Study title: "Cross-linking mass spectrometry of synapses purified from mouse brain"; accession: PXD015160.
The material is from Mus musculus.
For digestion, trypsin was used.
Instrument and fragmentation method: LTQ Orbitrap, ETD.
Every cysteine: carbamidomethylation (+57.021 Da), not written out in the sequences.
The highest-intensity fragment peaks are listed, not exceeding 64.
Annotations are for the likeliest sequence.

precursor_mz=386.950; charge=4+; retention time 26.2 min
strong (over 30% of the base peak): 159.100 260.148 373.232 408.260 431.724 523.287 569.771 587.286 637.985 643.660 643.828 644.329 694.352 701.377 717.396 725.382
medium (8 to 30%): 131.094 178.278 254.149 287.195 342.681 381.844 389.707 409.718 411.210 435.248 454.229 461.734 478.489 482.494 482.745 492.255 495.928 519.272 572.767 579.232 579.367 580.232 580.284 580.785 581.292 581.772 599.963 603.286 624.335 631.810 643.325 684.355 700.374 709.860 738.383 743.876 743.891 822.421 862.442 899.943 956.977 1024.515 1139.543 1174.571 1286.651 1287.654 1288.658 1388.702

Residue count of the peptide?
Length: 14 residues.

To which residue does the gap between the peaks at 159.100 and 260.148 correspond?
Spacing 101.048 -> threonine (T), residue mass 101.048.

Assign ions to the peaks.
  700.374 y6
  159.100 z1 +R
  260.148 z2 +T
  373.232 z3 +I
  684.355 z6 +SSH
  342.681 z6^2
  411.210 z7^2 +H
  461.734 z8^2 +T
  569.771 z10^2 +DT
  408.260 c4
  523.287 c5 +D
  624.335 c6 +T
  725.382 c7 +T
  862.442 c8 +H
  431.724 c8^2
  587.286 c11^2 +SSH
  1286.651 c12 +I
  643.828 c12^2
  694.352 c13^2 +T
  822.421 z7+1
  1024.515 z9+1
  1139.543 z10+1
  644.329 c12^2 isotope
  1287.654 c12 isotope
  1288.658 c12 2nd isotope

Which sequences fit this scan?
VPPPDTTHSSHITR (99%)

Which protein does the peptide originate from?
Neuroligin-3 (Nlgn3, Q8BYM5), residues 624 to 637; the same sequence is also encoded elsewhere (other genes: 1).